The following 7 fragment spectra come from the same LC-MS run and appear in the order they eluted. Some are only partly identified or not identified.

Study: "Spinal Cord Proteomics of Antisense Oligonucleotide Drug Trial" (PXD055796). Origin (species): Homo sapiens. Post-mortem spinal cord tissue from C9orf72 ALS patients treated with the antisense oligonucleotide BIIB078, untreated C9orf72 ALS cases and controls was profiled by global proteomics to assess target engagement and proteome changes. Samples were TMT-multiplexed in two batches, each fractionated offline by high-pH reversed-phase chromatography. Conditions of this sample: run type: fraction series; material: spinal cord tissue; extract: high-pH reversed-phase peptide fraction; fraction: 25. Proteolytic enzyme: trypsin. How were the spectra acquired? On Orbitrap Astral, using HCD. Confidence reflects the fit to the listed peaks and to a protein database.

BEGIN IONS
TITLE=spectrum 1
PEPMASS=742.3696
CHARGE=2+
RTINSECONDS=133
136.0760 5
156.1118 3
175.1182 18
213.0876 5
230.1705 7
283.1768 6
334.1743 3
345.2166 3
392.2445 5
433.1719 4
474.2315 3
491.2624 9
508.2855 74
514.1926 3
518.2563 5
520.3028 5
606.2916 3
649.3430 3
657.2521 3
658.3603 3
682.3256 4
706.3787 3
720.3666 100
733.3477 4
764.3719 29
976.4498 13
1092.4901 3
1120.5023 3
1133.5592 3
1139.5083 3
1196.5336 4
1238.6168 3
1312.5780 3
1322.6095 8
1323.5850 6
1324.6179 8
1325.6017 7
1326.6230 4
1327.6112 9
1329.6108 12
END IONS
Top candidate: [+304.2071]-SQEDPDYGIR - near certain
Fragment assignments: 720.3666: y6 | 508.2855: y4 | 764.3719: b4 | 175.1182: y1 | 976.4498: b6 | 491.2624: y4-NH3 | 213.0876: int. DP | 136.0760: Imm-Y | 392.2445: b1 | 520.3028: b2 | 433.1719: int. PDYG | 1196.5336: b8 | 1139.5083: b7 | 649.3430: b3 | 1092.4901: y9 | 334.1743: int. YGI | 606.2916: y5-NH3

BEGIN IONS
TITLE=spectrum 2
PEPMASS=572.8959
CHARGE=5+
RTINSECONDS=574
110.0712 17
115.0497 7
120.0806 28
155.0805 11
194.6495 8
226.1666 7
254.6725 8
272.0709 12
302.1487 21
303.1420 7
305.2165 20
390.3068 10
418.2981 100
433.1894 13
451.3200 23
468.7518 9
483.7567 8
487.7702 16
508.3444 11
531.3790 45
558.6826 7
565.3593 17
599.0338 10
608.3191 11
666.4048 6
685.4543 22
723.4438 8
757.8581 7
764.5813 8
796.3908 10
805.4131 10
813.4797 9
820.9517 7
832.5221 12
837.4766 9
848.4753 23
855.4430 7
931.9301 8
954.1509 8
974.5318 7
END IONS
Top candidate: [+304.2071]-IIPGFMC[+57.0215]Q[+0.9840]GGDFTRHNGTGGK[+304.2071] selected as M+1 - likely; alternatively [+304.2071]-IIPGFMC[+57.0215]QGGDFTRHN[+0.9840]GTGGK[+304.2071] selected as M+1 - long shot
Fragment assignments, taking the likeliest candidate: 418.2981: b1 | 531.3790: b2 | 120.0806: Imm-F | 451.3200: y1 | 685.4543: b4 | 302.1487: int. PGF | 305.2165: cleaved tag | 565.3593: y3 | 110.0712: Imm-H | 487.7702: y7^2+ | 433.1894: int. PGFM | 832.5221: b5 | 155.0805: int. PG | 508.3444: y2 | 390.3068: a1 | 837.4766: y6 | 723.4438: y5 | 254.6725: y2^2+ | 974.5318: y7 | 226.1666: y1^2+ | 115.0497: int. GG | 666.4048: y4

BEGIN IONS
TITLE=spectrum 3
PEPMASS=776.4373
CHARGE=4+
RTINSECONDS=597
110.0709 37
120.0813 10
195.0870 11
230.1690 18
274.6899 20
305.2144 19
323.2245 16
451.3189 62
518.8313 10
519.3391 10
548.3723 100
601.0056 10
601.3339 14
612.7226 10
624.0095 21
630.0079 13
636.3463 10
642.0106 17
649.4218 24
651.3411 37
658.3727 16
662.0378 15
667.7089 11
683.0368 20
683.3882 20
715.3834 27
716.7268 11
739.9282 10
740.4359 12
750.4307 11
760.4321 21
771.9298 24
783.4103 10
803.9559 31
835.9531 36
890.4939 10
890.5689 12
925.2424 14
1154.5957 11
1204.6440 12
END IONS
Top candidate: [+304.2071]-LK[+304.2071]GEM[+15.9949]MDLQHGSLFLQTPK[+304.2071] selected as M+1 - toss-up; alternatively [+304.2071]-LK[+304.2071]GEMM[+15.9949]DLQHGSLFLQTPK[+304.2071] selected as M+1 - toss-up
Fragment assignments, taking the likeliest candidate: 548.3723: y2 | 451.3189: y1 | 110.0709: Imm-H | 651.3411: b12^3+ | 835.9531: b9^2+ | 715.3834: b7^2+ | 771.9298: b8^2+ | 649.4218: y3 | 274.6899: y2^2+ | 305.2144: cleaved tag | 890.5689: y5 | 195.0870: int. HG | 120.0813: Imm-F | 518.8313: b4^2+

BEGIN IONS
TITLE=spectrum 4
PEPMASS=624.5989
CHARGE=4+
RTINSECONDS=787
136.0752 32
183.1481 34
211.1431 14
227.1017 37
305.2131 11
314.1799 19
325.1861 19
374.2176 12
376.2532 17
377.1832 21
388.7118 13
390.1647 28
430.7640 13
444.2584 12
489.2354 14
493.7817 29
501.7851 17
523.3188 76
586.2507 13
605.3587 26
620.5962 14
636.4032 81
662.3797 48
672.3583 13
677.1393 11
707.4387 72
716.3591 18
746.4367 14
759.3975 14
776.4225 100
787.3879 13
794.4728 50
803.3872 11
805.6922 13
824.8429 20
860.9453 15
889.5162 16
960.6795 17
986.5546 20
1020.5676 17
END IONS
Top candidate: [+304.2071]-AFLASPEYVNLPINGN[-17.0265]GK[+304.2071] - likely
Fragment assignments: 776.4225: y5 | 636.4032: b3 | 523.3188: b2 | 707.4387: b4 | 794.4728: b5 | 662.3797: y4 | 227.1017: int. PE | 183.1481: int. LP-CO | 136.0752: Imm-Y | 493.7817: y7^2+ | 390.1647: int. PEY | 605.3587: y3 | 377.1832: int. YVN | 986.5546: y7 | 325.1861: int. NLP | 716.3591: int. PEYVNL | 1020.5676: b7 | 376.2532: b1 | 889.5162: y6 | 489.2354: int. PEYV | 211.1431: int. LP | 759.3975: y5-NH3 | 388.7118: y5^2+ | 305.2131: cleaved tag

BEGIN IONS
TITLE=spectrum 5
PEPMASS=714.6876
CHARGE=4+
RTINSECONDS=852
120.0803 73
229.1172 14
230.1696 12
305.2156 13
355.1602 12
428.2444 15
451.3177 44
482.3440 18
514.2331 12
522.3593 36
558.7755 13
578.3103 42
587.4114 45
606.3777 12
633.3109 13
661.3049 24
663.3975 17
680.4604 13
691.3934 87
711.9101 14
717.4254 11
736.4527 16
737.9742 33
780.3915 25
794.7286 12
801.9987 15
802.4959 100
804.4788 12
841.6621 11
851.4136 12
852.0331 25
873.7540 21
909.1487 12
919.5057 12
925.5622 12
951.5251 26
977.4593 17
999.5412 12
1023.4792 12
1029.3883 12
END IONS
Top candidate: [+304.2071]-K[+304.2071]LLPLVSDEVFIRDVAK[+304.2071] selected as M+1 - very likely
Fragment assignments: 802.4959: b9^2+ | 120.0803: Imm-F | 587.4114: b5^2+ | 451.3177: y1 | 522.3593: y2 | 737.9742: b8^2+ | 852.0331: b10^2+ | 482.3440: b3^2+ | 736.4527: y4 | 229.1172: int. EV | 305.2156: cleaved tag | 680.4604: b7^2+ | 925.5622: b11^2+

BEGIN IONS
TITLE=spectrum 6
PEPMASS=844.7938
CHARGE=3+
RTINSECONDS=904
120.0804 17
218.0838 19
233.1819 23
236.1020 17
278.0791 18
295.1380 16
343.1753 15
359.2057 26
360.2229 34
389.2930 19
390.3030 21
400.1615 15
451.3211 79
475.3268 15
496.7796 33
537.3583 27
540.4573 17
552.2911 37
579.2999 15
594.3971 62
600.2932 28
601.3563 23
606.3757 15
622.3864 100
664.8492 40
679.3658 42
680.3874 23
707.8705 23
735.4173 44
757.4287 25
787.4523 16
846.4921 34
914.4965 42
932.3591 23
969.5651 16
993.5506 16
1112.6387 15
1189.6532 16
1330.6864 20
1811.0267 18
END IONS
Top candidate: [+304.2071]-IGFPWSEIRN[+0.9840]ISFNDK[+304.2071] - toss-up
Fragment assignments: 622.3864: b3 | 451.3211: y1 | 594.3971: a3 | 914.4965: y5 | 680.3874: y3 | 390.3030: a1 | 120.0804: Imm-F | 475.3268: b2

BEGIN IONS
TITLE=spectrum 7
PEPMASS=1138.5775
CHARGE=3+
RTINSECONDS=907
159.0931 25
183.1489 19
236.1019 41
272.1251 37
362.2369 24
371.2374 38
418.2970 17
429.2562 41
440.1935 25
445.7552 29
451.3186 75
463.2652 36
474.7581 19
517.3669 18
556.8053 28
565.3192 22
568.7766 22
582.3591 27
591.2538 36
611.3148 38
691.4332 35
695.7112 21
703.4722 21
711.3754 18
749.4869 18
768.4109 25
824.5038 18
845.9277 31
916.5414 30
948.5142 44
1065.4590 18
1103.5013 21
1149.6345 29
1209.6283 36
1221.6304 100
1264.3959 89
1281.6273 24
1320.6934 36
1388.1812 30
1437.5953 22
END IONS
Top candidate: [+304.2071]-LVSSPC[+57.0215]C[+57.0215]IVTSTYGWTANMER[+0.9840]IMK[+304.2071] - long shot; alternatively [+304.2071]-LVSSPC[+57.0215]C[+57.0215]IVTSTYGWTAN[+0.9840]MERIMK[+304.2071] - long shot
Fragment assignments, taking the likeliest candidate: 1221.6304: b8 | 451.3186: y1 | 948.5142: b6 | 272.1251: int. SSP | 1320.6934: b9 | 1209.6283: y7-NH3 | 691.4332: b4 | 556.8053: y6^2+ | 582.3591: y2 | 159.0931: Imm-W | 517.3669: b2 | 418.2970: b1